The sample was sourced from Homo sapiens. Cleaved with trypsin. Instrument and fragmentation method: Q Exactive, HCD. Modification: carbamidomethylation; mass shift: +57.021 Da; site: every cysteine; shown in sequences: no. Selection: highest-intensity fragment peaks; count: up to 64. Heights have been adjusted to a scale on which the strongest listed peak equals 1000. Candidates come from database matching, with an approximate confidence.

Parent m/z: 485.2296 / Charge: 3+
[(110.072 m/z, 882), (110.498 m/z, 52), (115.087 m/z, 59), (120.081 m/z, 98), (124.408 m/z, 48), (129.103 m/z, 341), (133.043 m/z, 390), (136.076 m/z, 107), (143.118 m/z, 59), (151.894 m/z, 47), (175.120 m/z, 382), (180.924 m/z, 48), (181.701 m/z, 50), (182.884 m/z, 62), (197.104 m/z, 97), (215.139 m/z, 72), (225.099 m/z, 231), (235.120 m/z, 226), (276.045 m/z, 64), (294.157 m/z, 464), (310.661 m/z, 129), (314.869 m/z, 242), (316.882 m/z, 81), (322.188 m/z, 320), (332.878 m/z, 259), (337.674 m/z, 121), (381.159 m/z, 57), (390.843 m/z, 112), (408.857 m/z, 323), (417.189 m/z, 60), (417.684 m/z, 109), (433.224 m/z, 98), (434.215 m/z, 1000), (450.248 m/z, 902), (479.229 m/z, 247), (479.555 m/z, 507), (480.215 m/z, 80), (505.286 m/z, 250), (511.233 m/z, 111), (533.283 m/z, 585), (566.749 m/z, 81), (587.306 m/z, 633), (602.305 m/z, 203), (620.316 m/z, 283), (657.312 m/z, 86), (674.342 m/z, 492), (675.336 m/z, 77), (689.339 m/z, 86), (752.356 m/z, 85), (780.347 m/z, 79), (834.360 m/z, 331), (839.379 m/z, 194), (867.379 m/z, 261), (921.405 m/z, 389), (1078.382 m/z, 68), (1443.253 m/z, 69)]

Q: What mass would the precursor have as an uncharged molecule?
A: Take the m/z, subtract 1.00728, multiply what remains by 3, and you get 1452.667 Da.

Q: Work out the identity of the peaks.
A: 175.12 y1+ | 322.19 y2+ | 450.25 y3+ | 587.31 y4+ | 294.16 y4++ | 674.34 y5+ | 337.67 y5++ | 834.36 y6+ | 417.68 y6++ | 921.41 y7+ | 434.22 b3+ | 533.28 b4+ | 620.32 b5+ | 310.66 b5++ | 780.35 b6+ | 867.38 b7+ | 566.75 b9++ | 433.22 y3-NH3+ | 657.31 y5-NH3+ | 417.19 b3-NH3+ | 602.31 b5-H2O+ | 505.29 a4+ | 752.36 a6+ | 839.38 a7+ | 479.23 prec-H2O+++ | 479.56 prec-NH3+++ | 197.10 SH-CO internal | 225.10 SH internal | 110.07 immonium H | 120.08 immonium F | 133.04 immonium C(cam) | 136.08 immonium Y

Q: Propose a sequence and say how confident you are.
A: RYNVSCSHQFR
ID confidence: 99%

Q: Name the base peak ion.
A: m/z 434.215 is assigned as b3+, that is, the first 3 residues (RYN), charge 1+.

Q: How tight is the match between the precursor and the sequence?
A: With a calculated m/z of 485.2300, the error comes to -0.8 ppm.

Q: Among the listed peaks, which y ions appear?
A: y1, y2, y3, y4, y5, y6 and y7.

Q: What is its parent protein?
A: Polyhomeotic-like protein 1 (PHC1, P78364), residues 826 to 836.